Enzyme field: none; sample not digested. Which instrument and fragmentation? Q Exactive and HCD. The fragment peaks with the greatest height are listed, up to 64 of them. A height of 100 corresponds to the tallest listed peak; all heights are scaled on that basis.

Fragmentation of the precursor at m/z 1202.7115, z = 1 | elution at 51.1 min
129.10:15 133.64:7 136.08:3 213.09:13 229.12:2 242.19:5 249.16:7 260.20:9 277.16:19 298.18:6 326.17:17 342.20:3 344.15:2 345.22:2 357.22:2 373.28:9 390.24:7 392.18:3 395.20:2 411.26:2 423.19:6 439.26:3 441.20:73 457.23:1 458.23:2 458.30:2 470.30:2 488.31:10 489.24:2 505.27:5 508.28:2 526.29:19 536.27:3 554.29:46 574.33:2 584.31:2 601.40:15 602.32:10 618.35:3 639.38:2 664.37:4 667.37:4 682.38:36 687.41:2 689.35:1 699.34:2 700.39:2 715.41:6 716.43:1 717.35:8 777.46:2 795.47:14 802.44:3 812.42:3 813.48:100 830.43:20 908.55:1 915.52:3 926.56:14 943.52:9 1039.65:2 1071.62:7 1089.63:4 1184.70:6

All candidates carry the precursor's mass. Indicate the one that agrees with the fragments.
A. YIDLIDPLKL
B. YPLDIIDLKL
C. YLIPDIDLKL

C fits best. Matched ions (b and y): 11 for A, 11 for B and 15 for C.

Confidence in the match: 0.99
Assignments: 136.08 = immonium Y | 213.09 = int. PD | 229.12 = int. DI | 242.19 = y2-18 | 249.16 = a2 | 260.20 = y2 | 277.16 = b2 | 326.17 = int. IPD | 342.20 = int. IDL | 344.15 = int. DID | 357.22 = int. DLK | 373.28 = y3 | 390.24 = b3 | 439.26 = int. LIPD | 441.20 = int. PDID | 457.23 = int. DIDL | 470.30 = y4-18 | 488.31 = y4 | 554.29 = int. PDIDL | 574.33 = a5 | 584.31 = b5-18 | 601.40 = y5 | 602.32 = b5 | 682.38 = int. PDIDLK | 687.41 = a6 | 715.41 = b6 | 716.43 = y6 | 795.47 = y7-18 | 802.44 = a7 | 812.42 = b7-18 | 813.48 = y7 | 830.43 = b7 | 908.55 = y8-18 | 915.52 = a8 | 926.56 = y8 | 943.52 = b8 | 1039.65 = y9 | 1071.62 = b9 | 1184.70 = p-18